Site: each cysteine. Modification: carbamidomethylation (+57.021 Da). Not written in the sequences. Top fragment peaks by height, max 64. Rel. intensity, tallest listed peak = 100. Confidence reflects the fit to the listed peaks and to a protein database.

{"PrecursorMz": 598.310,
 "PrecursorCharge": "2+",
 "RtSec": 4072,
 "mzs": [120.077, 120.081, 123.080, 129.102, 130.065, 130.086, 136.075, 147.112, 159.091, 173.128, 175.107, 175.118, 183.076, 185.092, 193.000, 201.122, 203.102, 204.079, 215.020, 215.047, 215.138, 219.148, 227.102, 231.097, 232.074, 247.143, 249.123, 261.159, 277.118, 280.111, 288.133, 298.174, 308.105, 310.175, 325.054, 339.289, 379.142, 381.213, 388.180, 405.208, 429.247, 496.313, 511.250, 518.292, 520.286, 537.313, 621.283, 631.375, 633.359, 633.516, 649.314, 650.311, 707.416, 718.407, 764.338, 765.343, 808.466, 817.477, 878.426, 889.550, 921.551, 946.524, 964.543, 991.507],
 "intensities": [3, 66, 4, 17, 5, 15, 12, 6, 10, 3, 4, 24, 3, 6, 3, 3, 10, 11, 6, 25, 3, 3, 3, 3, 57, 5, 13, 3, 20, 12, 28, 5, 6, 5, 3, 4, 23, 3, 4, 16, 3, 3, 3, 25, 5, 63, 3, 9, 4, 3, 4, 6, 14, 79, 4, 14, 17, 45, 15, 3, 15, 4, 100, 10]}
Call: ACFVSLITER
Certainty: 99%
Modifications: only the fixed ones
Molecular formula: C52H86N14O16S
Intensity explained: 56%
Cleavages seen: 7 of 9
Taxon: Saccharomyces cerevisiae
Precursor neutral mass: 1194.605 Da
Annotated peaks: {"y1": 175.118, "y3": 405.208, "y4": 518.292, "y5": 631.375, "y6": 718.407, "y7": 817.477, "y8": 964.543, "b2": 232.074, "b3": 379.142, "y3-NH3": 388.180, "y8-H2O": 946.524, "a2": 204.079, "int SL-CO": 173.128, "int SL": 201.122, "int TE-CO": 203.102, "int IT": 215.138, "int FV-CO": 219.148, "int TE": 231.097, "int FV": 247.143, "int CF-CO": 280.111, "int CF": 308.105, "immonium F": 120.081}

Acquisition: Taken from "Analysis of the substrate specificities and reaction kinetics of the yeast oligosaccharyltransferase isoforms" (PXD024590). The sample originates from Saccharomyces cerevisiae. Recorded for this sample: strain: BY4742 derivative; material: purified oligosaccharyltransferase complex; genotype: OST3 complex only (ost6 deletion, OST3 overexpression, OST4-1D4 tag); extract: tryptic peptides, EndoH deglycosylated. Digested with trypsin. Instrument = Q Exactive; fragmentation = HCD.